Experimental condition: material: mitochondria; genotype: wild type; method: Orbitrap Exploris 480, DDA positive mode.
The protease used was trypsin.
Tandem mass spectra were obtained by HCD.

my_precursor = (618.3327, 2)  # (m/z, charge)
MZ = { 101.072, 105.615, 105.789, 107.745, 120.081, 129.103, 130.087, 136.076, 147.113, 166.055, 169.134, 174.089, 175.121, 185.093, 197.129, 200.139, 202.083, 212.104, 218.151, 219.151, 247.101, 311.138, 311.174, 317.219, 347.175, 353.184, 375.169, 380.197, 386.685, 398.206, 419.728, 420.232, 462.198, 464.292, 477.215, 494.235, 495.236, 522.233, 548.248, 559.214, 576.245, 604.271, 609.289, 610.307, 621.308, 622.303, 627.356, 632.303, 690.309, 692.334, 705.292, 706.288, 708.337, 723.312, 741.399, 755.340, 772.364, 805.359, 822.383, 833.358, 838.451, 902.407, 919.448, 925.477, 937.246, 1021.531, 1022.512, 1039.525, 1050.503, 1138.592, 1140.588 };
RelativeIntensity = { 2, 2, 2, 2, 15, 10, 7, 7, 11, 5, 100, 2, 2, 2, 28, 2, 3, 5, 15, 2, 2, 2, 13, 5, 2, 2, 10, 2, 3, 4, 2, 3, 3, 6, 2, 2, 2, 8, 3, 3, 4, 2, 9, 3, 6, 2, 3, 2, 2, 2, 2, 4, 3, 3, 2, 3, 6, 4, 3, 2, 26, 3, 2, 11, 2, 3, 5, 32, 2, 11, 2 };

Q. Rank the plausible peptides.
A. PVNSPNYFVAK [90%]

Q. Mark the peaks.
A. 120.08 immonium F | 129.10 y1-18 | 130.09 y1-17 | 136.08 immonium Y | 147.11 y1 | 169.13 a2 | 174.09 internal NS-28 | 185.09 internal SP | 197.13 b2 | 200.14 y2-18 | 202.08 internal NS | 212.10 internal PN | 218.15 y2 | 311.14 internal YF | 311.17 b3 | 317.22 y3 | 375.17 internal PNY | 380.20 b4-18 | 398.21 b4 | 419.73 y7(2+) | 462.20 internal SPNY | 464.29 y4 | 522.23 internal PNYF | 621.31 internal PNYFV | 627.36 y5 | 741.40 y6 | 755.34 b7-17 | 772.36 b7 | 838.45 y7 | 902.41 b8-17 | 919.45 b8 | 925.48 y8 | 1022.51 y9-17 | 1039.53 y9 | 1138.59 y10

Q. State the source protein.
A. Cytochrome b-c1 complex subunit 1, mitochondrial (COR1, P07256), residues 269 to 279.

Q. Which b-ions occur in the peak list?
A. b2, b3, b4, b7 and b8.